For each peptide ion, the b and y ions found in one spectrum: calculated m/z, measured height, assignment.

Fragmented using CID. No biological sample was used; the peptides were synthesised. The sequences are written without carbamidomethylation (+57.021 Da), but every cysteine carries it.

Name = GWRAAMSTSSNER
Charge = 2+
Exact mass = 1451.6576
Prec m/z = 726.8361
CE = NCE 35
244.1080 / 11 b2
304.1616 / 2 y2
337.1656 / 2 b6++
400.2092 / 28 b3
418.2045 / 5 y3
431.2054 / 2 b8++
456.1980 / 3 y8++
471.2463 / 7 b4
474.7214 / 1 b9++
491.7166 / 2 y9++
505.2365 / 10 y4
518.2375 / 2 b10++
527.2351 / 1 y10++
542.2834 / 13 b5
575.2589 / 6 b11++
592.2686 / 16 y5
605.2856 / 17 y11++
639.7802 / 4 b12++
673.3239 / 23 b6
693.3162 / 21 y6
698.3253 / 6 y12++
760.3559 / 9 b7
780.3483 / 51 y7
861.4036 / 14 b8
911.3887 / 55 y8
948.4356 / 15 b9
982.4258 / 58 y9
1035.4677 / 20 b10
1053.4629 / 100 y10
1149.5106 / 18 b11
1278.5531 / 51 b12

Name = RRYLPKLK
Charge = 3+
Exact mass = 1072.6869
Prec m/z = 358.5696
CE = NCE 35
130.6021 / 9 y2++
147.1128 / 6 y1
243.1759 / 6 y4++
407.7560 / 100 b6++
459.3002 / 3 y7++
464.2980 / 74 b7++

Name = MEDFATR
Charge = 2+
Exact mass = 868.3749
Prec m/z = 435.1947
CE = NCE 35
175.1190 / 1 y1
261.0904 / 36 b2
276.1666 / 5 y2
347.2037 / 13 y3
376.1173 / 11 b3
494.2722 / 15 y4
523.1857 / 3 b4
594.2228 / 2 b5
609.2991 / 100 y5
738.3417 / 29 y6

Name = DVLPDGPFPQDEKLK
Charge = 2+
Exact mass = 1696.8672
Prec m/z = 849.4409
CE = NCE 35
328.1867 / 3 b3
388.2918 / 1 y3
517.3344 / 7 y4
579.8113 / 25 y10++
632.3614 / 2 y5
637.3248 / 2 y11++
685.8512 / 100 y12++
742.3932 / 23 y13++
791.9274 / 10 y14++
857.4727 / 12 y7
1004.5411 / 1 y8
1101.5939 / 6 y9
1158.6154 / 28 y10
1181.5474 / 4 b11
1273.6423 / 2 y11
1370.6951 / 18 y12
1551.7689 / 2 b14

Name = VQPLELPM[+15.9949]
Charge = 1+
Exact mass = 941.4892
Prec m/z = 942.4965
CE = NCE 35
263.1060 / 1 y2
376.1901 / 6 y3
505.2327 / 2 y4
567.3137 / 4 b5
680.3978 / 100 b6
715.3695 / 46 y6
777.4505 / 2 b7

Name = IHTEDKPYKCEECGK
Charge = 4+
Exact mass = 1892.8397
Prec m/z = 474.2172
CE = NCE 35
251.1503 / 32 b2
352.1979 / 3 b3
364.1649 / 3 y3
390.8354 / 36 y9+++
391.6440 / 12 y6++
433.5338 / 15 y10+++
455.6915 / 5 y7++
467.8871 / 2 b11+++
481.2405 / 4 b4
493.2075 / 5 y4
537.2231 / 8 y8++
548.5729 / 90 y13+++
556.7904 / 1 b9++
564.2448 / 1 b13+++
583.2520 / 6 b14+++
585.7495 / 100 y9++
594.2592 / 43 y14+++
596.2675 / 10 b5
622.2501 / 3 y5
649.7970 / 4 y10++
707.3105 / 9 y11++
724.3624 / 4 b6
771.8318 / 1 y12++
782.2808 / 4 y6
910.3757 / 2 y7

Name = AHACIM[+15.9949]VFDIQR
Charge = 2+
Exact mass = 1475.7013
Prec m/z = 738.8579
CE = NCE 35
209.1033 / 7 b2
280.1404 / 15 b3
303.1775 / 6 y2
416.2616 / 30 y3
440.1711 / 12 b4
462.7340 / 8 y7++
519.2761 / 1 y8++
531.2885 / 22 y4
553.2551 / 19 b5
587.7728 / 1 b10++
599.2914 / 1 y9++
634.8099 / 3 y10++
651.8021 / 2 b11++
678.3569 / 25 y5
700.2905 / 12 b6
703.3394 / 26 y11++
777.4254 / 22 y6
799.3589 / 16 b7
924.4608 / 38 y7
946.4274 / 17 b8
1037.5448 / 20 y8
1061.4543 / 27 b9
1174.5383 / 9 b10
1197.5754 / 39 y9
1268.6125 / 100 y10
1302.5969 / 7 b11

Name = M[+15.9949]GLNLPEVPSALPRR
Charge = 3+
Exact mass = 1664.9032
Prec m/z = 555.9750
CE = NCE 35
175.1190 / 1 y1
205.0641 / 6 b2
318.1482 / 14 b3
398.7430 / 7 y7++
428.2728 / 2 y3
432.1911 / 5 b4
448.2773 / 28 y8++
512.7985 / 3 y9++
541.3569 / 5 y4
545.2752 / 20 b5
561.3250 / 28 y10++
617.8669 / 28 y11++
674.8884 / 100 y12++
699.4260 / 1 y6
731.4304 / 14 y13++
746.4030 / 2 b14++
759.9412 / 6 y14++
771.3705 / 3 b7
796.4788 / 4 y7

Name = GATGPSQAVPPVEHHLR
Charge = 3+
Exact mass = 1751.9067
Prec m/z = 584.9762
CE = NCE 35
230.1135 / 1 b3
281.6641 / 2 y4++
287.1350 / 2 b4
425.2619 / 2 y3
444.2459 / 1 y7++
471.2198 / 2 b6
492.7723 / 85 y8++
542.3065 / 100 y9++
562.3209 / 2 y4
577.8251 / 10 y10++
599.2784 / 2 b7
641.8544 / 5 y11++
670.3155 / 3 b8
685.3704 / 6 y12++
691.3634 / 2 y5
733.8968 / 67 y13++
762.4075 / 22 y14++
769.3839 / 7 b9
812.9313 / 15 y15++
887.4846 / 4 y7
984.5374 / 12 y8